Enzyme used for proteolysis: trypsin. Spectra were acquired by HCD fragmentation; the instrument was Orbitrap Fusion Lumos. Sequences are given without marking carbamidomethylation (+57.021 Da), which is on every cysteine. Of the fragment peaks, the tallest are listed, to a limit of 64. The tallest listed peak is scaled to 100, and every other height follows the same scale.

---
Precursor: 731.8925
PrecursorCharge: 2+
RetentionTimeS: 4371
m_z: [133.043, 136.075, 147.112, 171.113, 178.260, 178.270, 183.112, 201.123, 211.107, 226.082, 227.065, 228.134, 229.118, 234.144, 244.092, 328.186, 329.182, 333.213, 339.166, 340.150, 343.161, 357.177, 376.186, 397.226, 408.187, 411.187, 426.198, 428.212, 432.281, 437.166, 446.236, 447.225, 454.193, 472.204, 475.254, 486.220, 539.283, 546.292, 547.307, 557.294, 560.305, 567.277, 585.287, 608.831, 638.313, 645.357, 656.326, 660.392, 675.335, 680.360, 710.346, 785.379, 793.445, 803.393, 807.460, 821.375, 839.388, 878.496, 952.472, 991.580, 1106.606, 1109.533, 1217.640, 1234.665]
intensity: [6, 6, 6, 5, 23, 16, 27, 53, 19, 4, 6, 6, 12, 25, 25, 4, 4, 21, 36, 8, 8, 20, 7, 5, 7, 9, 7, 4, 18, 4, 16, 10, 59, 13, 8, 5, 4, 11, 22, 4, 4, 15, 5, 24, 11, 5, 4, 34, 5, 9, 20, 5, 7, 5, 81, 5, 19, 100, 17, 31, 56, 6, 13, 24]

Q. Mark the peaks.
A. 147.112 -> y1, 234.144 -> y2, 333.213 -> y3, 432.281 -> y4, 547.307 -> y5, 660.392 -> y6, 807.460 -> y7, 878.496 -> y8, 991.580 -> y9, 1106.606 -> y10, 1234.665 -> y11, 229.118 -> b2, 357.177 -> b3, 472.204 -> b4, 585.287 -> b5, 656.326 -> b6, 803.393 -> b7, 1217.640 -> y11-NH3, 608.831 -> y11-H2O(2+), 211.107 -> b2-H2O, 339.166 -> b3-H2O, 340.150 -> b3-NH3, 454.193 -> b4-H2O, 567.277 -> b5-H2O, 638.313 -> b6-H2O, 785.379 -> b7-H2O, 201.123 -> a2, 329.182 -> a3, 557.294 -> a5, 228.134 -> int VQ, 244.092 -> int QD, 328.186 -> int LDV, 343.161 -> int VQD, 376.186 -> int FLD, 428.212 -> int QDLA, 447.225 -> int DLAF, 475.254 -> int FLDV

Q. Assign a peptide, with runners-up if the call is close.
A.
1. EVQDLAFLDVVSK (confidence 99%)

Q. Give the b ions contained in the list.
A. b2, b3, b4, b5, b6 and b7.

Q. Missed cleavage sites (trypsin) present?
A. None.

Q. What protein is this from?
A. Rap1 GTPase-GDP dissociation stimulator 1 (RAP1GDS1, A0A096N2B1, Papio anubis), residues 581 to 593.